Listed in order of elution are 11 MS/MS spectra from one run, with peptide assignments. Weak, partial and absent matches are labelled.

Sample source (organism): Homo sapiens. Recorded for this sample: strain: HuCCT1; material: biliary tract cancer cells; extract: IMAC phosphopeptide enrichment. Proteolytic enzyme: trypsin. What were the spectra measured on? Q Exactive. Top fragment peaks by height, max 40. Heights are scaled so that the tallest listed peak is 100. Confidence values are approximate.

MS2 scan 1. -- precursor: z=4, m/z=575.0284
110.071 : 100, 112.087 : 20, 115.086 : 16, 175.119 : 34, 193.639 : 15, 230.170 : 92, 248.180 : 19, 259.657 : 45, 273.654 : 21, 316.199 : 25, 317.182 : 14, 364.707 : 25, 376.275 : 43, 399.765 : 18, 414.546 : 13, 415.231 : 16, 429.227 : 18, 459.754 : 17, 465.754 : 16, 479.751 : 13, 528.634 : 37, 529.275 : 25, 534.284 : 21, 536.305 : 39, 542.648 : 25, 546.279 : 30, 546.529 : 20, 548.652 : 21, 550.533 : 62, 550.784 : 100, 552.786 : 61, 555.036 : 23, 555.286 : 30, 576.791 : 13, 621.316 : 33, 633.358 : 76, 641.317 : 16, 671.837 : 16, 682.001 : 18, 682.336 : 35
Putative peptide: (tmt)-RC(cam)LS(ph)ETHGEREPC(cam)K(tmt) (0.99)
Labelled peaks: y1 at 376.275, y2 at 536.305, y3 at 633.358, y3^2 at 317.182, y5^2 at 459.754, y7^2 at 552.786, y8^2 at 621.316, y8^3 at 414.546, y9^2 at 671.837, b1^2 at 193.639, b2^2 at 273.654, b2-NH3 at 529.275, b4-H3PO4^2 at 364.707, b5-H3PO4^2 at 429.227, b6-H3PO4^2 at 479.751, b8-H3PO4^2 at 576.791, b9-H3PO4^2 at 641.317, precursor-H3PO4^4 at 550.533, immonium H at 110.071, immonium R-NH3 at 112.087, whole tag at 230.170, precursor-H3PO4^4 isotope at 550.784

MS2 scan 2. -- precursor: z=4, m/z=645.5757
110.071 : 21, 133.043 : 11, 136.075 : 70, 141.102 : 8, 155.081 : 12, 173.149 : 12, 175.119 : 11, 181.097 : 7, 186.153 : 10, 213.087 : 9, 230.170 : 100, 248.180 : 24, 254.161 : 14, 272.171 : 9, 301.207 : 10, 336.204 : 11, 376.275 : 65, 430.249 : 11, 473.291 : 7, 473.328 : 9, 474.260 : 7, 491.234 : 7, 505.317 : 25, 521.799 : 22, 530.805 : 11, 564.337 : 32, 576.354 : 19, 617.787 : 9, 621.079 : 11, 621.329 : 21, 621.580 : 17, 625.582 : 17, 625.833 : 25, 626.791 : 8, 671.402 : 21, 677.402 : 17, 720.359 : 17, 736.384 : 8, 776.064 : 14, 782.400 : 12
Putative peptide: (tmt)-AEEGK(tmt)S(ph)PFRESSGDGMK(tmt) (0.85)
Labelled peaks: y1 at 376.275, y2^2 at 254.161, y3 at 564.337, y5 at 736.384, y11^2 at 720.359, b1 at 301.207, b2 at 430.249, b6-H3PO4^2 at 521.799, precursor-H3PO4^4 at 621.079, whole tag at 230.170, precursor-H3PO4^4 isotope at 621.329, precursor-H3PO4^4 2nd isotope at 621.580

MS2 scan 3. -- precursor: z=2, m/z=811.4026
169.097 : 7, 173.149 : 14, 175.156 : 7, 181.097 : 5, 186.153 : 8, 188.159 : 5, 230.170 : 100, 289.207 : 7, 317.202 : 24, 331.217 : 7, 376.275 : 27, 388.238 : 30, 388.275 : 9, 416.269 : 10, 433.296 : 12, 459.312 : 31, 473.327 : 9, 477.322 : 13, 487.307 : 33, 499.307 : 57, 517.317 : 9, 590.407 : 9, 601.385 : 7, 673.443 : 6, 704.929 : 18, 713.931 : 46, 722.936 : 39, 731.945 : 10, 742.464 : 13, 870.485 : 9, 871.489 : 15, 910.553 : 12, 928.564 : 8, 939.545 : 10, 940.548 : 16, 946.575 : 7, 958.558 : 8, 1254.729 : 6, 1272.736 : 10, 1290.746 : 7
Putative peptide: (tmt)-TGVPS(ph)TAS(ph)VGK(tmt) (0.55); or (tmt)-TGVPST(ph)AS(ph)VGK(tmt) (0.30); or (tmt)-TGVPS(ph)T(ph)ASVGK(tmt) (0.10)
Labelled peaks (first sequence): y1 at 376.275, y2 at 433.296, b1 at 331.217, b2 at 388.238, b3 at 487.307, y2-NH3 at 416.269, y4-H3PO4 at 601.385, a3 at 459.312, whole tag at 230.170

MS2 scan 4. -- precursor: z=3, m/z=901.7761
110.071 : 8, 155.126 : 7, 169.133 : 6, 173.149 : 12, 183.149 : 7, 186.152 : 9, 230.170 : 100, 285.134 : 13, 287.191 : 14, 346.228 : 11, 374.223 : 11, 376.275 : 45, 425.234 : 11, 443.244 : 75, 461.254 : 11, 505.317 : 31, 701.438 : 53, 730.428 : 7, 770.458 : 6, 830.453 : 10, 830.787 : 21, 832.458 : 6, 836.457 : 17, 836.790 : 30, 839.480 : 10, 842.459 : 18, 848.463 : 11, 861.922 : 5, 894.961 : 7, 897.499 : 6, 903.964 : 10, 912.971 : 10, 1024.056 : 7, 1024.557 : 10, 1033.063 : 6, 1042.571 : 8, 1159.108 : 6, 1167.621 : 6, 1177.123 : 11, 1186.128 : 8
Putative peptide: (tmt)-GSSPSIRPIQGSQGSS(ph)S(ph)PVEK(tmt) (0.30); or (tmt)-GSSPSIRPIQGS(ph)QGSSS(ph)PVEK(tmt) (0.25); or (tmt)-GSSPSIRPIQGSQGS(ph)SS(ph)PVEK(tmt) (0.20); or (tmt)-GSS(ph)PSIRPIQGSQGSSS(ph)PVEK(tmt) (0.05)
Labelled peaks (first sequence): y1 at 376.275, y2 at 505.317, y4 at 701.438, b1 at 287.191, b2 at 374.223, b3 at 461.254, y5-H3PO4 at 770.458, b3-H2O at 443.244, b7-NH3 at 897.499, a2 at 346.228, whole tag at 230.170

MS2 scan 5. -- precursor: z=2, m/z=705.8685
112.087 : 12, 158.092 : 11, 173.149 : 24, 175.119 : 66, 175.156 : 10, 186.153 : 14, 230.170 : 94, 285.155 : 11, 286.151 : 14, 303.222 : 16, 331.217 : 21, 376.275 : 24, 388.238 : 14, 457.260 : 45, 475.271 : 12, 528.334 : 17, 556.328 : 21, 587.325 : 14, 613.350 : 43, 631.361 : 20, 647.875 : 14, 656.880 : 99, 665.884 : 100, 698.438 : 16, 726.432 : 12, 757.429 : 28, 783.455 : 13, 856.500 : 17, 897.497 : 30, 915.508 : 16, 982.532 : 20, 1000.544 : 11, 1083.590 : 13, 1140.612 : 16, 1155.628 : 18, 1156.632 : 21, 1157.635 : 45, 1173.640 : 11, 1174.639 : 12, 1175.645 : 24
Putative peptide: (tmt)-TGS(ph)VGIGNLQR (0.99)
Labelled peaks: y1 at 175.119, y5 at 587.325, y7 at 757.429, y8 at 856.500, b1 at 331.217, b2 at 388.238, y1-NH3 at 158.092, y2-NH3 at 286.151, y10-H3PO4 at 982.532, b3-H3PO4 at 457.260, b4-H3PO4 at 556.328, b5-H3PO4 at 613.350, b6-H3PO4 at 726.432, b7-H3PO4 at 783.455, b8-H3PO4 at 897.497, a1 at 303.222, precursor-H3PO4^2 at 656.880, IGN internal at 285.155, immonium R-NH3 at 112.087, whole tag at 230.170

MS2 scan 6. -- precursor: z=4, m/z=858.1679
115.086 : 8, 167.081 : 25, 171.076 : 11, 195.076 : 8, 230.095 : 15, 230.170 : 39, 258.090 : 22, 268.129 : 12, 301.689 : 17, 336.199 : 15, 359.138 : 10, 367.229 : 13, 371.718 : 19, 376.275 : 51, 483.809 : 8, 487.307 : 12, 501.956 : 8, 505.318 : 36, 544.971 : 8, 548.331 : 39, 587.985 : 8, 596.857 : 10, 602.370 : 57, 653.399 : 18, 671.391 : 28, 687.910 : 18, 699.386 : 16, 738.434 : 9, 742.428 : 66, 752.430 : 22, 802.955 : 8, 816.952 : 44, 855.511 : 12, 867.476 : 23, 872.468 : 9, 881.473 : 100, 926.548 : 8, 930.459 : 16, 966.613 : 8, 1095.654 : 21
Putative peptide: (tmt)-HIK(tmt)EEPLS(ph)EEEPC(cam)TSTAIAS(ph)PEK(tmt) (0.99)
Labelled peaks: y1 at 376.275, y2 at 505.318, y3 at 602.370, y3^2 at 301.689, b1 at 367.229, b4 at 966.613, b4^2 at 483.809, b5 at 1095.654, b5^2 at 548.331, b6^2 at 596.857, b7^2 at 653.399, b11^2 at 930.459, y2-H2O at 487.307, y4-H3PO4 at 671.391, y4-H3PO4^2 at 336.199, y5-H3PO4 at 742.428, y5-H3PO4^2 at 371.718, y6-H3PO4 at 855.511, y7-H3PO4 at 926.548, b8-H3PO4^2 at 687.910, b9-H3PO4^2 at 752.430, b10-H3PO4^2 at 816.952, b11-H3PO4^2 at 881.473, PC(cam)-CO internal at 230.095, PC(cam) internal at 258.090, PC(cam)T internal at 359.138, whole tag at 230.170

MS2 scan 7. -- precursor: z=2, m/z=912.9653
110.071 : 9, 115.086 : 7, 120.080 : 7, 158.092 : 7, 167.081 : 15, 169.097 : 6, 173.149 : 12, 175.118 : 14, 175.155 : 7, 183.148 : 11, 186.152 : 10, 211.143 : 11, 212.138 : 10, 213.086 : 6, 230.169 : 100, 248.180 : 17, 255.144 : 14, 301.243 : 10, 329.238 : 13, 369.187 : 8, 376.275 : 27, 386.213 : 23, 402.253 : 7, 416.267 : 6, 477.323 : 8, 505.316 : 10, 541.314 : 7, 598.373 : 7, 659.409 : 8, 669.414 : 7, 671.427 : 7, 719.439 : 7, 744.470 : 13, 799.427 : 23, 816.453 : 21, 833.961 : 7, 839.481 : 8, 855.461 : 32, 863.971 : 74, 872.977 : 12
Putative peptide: (tmt)-VSFRDPLVS(ph)EGGPR (0.50); or (tmt)-VS(ph)FRDPLVSEGGPR (0.40)
Labelled peaks (first sequence): y1 at 175.118, y4 at 386.213, b1 at 329.238, b2 at 416.267, b4 at 719.439, y1-NH3 at 158.092, y2-NH3 at 255.144, y4-NH3 at 369.187, b5-H2O at 816.453, a1 at 301.243, precursor-H3PO4^2 at 863.971, immonium F at 120.080, whole tag at 230.169

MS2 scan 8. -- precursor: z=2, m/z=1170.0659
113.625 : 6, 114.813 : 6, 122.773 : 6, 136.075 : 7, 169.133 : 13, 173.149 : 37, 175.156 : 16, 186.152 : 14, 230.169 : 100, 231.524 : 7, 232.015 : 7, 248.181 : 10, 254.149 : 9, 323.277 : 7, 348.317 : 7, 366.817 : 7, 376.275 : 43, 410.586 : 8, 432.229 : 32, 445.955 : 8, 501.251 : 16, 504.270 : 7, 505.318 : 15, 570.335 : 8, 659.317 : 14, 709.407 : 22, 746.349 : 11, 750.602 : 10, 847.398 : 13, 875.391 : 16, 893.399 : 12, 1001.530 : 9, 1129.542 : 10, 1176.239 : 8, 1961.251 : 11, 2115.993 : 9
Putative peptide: (tmt)-SDS(ph)ASSEPVGIYQGFEK(tmt) (0.45); or (tmt)-SDSASSEPVGIY(ph)QGFEK(tmt) (0.30); or (tmt)-SDSAS(ph)SEPVGIYQGFEK(tmt) (0.10); or (tmt)-SDSASS(ph)EPVGIYQGFEK(tmt) (0.10)
Labelled peaks (first sequence): y1 at 376.275, y2 at 505.318, y4 at 709.407, b2 at 432.229, b3-H3PO4 at 501.251, b5-H3PO4 at 659.317, b6-H3PO4 at 746.349, b7-H3PO4 at 875.391, PVG internal at 254.149, immonium Y at 136.075, whole tag at 230.169

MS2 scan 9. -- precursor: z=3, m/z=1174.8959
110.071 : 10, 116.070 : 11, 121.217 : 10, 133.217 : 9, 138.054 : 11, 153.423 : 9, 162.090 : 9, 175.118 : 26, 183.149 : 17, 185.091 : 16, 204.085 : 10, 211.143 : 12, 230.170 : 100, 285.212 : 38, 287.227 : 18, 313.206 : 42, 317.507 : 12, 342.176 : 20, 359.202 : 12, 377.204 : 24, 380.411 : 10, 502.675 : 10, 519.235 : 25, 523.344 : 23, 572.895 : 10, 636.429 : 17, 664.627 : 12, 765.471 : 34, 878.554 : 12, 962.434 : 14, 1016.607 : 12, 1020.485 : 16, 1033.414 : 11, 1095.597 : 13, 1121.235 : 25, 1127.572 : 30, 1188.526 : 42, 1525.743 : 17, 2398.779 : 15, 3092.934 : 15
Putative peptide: (tmt)-M(ox)PLLELGGETTPPLSTERS(ph)PEAVGSEC(cam)PSR (0.40); or (tmt)-M(ox)PLLELGGETT(ph)PPLSTERSPEAVGSEC(cam)PSR (0.05)
Labelled peaks (first sequence): y1 at 175.118, y3 at 359.202, y4 at 519.235, y9 at 962.434, y11 at 1188.526, b1 at 377.204, y3-NH3 at 342.176, b3-CH4SO at 523.344, b4-CH4SO at 636.429, b5-CH4SO at 765.471, b6-CH4SO at 878.554, whole tag at 230.170

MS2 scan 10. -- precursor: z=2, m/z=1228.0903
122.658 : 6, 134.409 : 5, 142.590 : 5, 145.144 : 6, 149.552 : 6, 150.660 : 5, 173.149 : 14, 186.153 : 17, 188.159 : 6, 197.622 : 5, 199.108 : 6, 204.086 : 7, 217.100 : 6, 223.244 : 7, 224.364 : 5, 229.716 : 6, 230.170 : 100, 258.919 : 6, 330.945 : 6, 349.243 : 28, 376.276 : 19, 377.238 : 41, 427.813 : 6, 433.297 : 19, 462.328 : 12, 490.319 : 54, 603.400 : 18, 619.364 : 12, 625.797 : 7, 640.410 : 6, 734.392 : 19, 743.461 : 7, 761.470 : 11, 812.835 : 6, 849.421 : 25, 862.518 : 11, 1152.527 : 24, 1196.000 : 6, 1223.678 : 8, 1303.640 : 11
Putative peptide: (tmt)-FLEDDTSDPTY(ph)TSALGGK(tmt) (0.65); or (tmt)-FLEDDTSDPT(ph)YTSALGGK(tmt) (0.20); or (tmt)-FLEDDT(ph)SDPTYTSALGGK(tmt) (0.05)
Labelled peaks (first sequence): y1 at 376.276, y2 at 433.297, y4 at 603.400, y6 at 761.470, y7 at 862.518, y10 at 1303.640, b1 at 377.238, b2 at 490.319, b3 at 619.364, b4 at 734.392, b5 at 849.421, b8 at 1152.527, y6-H2O at 743.461, a1 at 349.243, a2 at 462.328, PT internal at 199.108, whole tag at 230.170

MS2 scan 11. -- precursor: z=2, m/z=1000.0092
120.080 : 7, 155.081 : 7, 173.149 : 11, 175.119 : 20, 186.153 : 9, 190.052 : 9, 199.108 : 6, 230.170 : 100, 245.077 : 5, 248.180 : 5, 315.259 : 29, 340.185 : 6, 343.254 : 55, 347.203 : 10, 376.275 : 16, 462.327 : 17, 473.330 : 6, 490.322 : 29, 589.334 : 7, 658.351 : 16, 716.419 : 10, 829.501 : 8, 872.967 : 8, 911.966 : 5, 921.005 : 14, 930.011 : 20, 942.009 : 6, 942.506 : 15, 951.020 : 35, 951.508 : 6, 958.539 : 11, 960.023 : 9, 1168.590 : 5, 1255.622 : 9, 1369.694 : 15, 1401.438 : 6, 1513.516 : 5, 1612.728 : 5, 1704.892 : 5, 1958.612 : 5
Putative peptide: (tmt)-LFPELEERS(ph)LETAR (0.98)
Labelled peaks: y1 at 175.119, y3 at 347.203, y5 at 589.334, b1 at 343.254, b2 at 490.322, b4 at 716.419, b5 at 829.501, b6 at 958.539, y6-H3PO4 at 658.351, a1 at 315.259, a2 at 462.327, precursor-H3PO4^2 at 951.020, PEL internal at 340.185, immonium F at 120.080, whole tag at 230.170